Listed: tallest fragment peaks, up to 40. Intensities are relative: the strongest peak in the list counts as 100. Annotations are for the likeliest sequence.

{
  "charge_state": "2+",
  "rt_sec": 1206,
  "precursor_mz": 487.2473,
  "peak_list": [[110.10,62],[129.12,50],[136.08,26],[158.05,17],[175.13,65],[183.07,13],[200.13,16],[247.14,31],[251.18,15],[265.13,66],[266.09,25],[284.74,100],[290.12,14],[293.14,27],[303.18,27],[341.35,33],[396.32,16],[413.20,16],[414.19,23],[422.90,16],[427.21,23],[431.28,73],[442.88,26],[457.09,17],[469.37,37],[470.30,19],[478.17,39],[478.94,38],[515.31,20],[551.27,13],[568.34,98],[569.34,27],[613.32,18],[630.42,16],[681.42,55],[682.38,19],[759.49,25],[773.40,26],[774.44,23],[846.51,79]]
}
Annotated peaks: y1 = 175.13; y2 = 303.18; y3 = 431.28; y4 = 568.34; y4^2 = 284.74; y5 = 681.42; y5^2 = 341.35; y6^2 = 422.90; b2 = 293.14; y1-NH3 = 158.05; y3-H2O = 413.20; y4-NH3 = 551.27; a2 = 265.13; a4 = 515.31; precursor-H2O^2 = 478.17; immonium H = 110.10; immonium Y = 136.08; y4 iso1 = 569.34; y5 iso1 = 682.38
Ranking:
  EYLHQQR, 99%
PTMs: none; Cleavages seen: 6 of 6; From protein: Uncharacterized protein (Tb05.27M3.150, Q57Z79); Species: Trypanosoma brucei; Residues whose order the peaks leave open: none

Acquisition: Sample species: Trypanosoma brucei. The sample was digested using trypsin. The instrument was Orbitrap Fusion Lumos, and the fragmentation method was HCD. Fragment masses are of low resolution, good to about 0.5 m/z.